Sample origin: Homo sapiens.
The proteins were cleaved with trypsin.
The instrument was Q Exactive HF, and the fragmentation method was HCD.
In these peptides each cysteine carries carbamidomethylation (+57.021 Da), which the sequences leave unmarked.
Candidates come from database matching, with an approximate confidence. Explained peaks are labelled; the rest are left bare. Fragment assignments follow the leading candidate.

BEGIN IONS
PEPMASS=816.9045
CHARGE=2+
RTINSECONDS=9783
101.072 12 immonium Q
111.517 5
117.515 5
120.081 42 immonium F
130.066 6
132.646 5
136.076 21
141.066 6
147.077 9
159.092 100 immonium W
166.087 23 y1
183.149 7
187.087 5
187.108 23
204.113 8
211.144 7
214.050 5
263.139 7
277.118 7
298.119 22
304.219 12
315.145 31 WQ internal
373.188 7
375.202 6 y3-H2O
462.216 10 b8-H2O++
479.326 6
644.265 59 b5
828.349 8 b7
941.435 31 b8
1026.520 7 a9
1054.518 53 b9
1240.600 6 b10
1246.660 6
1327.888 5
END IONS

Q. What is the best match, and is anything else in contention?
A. NREEDPSLLWQVF
Probability: 0.99
Could also be: nothing close

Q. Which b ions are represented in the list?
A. b5, b7, b8, b9 and b10.

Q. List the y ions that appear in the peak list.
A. y1.

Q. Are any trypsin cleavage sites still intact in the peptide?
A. Yes, 1: after R2.

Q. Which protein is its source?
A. Voltage-dependent calcium channel subunit alpha-2/delta-1 (CACNA2D1, P54289), residues 196 to 208.